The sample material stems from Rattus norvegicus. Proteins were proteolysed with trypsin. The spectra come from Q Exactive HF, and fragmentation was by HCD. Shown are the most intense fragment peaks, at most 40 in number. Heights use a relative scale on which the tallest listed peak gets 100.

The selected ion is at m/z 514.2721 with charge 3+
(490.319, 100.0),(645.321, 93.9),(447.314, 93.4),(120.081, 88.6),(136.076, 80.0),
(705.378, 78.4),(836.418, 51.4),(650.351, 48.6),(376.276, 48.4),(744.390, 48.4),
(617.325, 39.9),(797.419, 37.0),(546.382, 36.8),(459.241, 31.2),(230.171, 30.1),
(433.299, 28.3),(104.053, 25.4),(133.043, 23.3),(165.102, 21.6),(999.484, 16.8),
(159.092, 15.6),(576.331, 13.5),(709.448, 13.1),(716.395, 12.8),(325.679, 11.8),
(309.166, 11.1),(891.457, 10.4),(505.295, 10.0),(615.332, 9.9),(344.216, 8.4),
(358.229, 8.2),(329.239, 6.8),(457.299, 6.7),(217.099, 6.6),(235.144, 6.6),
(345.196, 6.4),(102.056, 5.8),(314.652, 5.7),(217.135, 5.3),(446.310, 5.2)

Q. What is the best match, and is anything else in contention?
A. {"(tmt)-DNWVFC(cam)GGK(tmt)": "firm, 99%"}

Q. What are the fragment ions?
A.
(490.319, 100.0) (y3),(645.321, 93.9) (b3),(447.314, 93.4) (?),(120.081, 88.6) (immonium F),(136.076, 80.0) (?),
(705.378, 78.4) (?),(836.418, 51.4) (?),(650.351, 48.6) (y4),(376.276, 48.4) (y1),(744.390, 48.4) (b4),
(617.325, 39.9) (a3),(797.419, 37.0) (y5),(546.382, 36.8) (?),(459.241, 31.2) (b2),(230.171, 30.1) (tag ion),
(433.299, 28.3) (y2),(104.053, 25.4) (?),(133.043, 23.3) (immonium C(cam)),(165.102, 21.6) (?),(999.484, 16.8) (?),
(159.092, 15.6) (immonium W),(576.331, 13.5) (?),(709.448, 13.1) (?),(716.395, 12.8) (a4),(325.679, 11.8) (y4++),
(309.166, 11.1) (?),(891.457, 10.4) (b5),(505.295, 10.0) (?),(615.332, 9.9) (?),(344.216, 8.4) (?),
(358.229, 8.2) (?),(329.239, 6.8) (?),(457.299, 6.7) (?),(217.099, 6.6) (?),(235.144, 6.6) (?),
(345.196, 6.4) (b1),(102.056, 5.8) (?),(314.652, 5.7) (?),(217.135, 5.3) (?),(446.310, 5.2) (?)

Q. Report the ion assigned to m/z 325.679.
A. The ion observed at m/z 325.679 is y4++. It represents the last 4 residues (CGGK), charge 2+.

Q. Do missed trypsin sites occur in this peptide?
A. Missed cleavages: none.

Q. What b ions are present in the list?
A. b1, b2, b3, b4 and b5.

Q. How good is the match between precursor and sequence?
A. Using the theoretical m/z of 514.2709, one obtains an error of +2.3 ppm.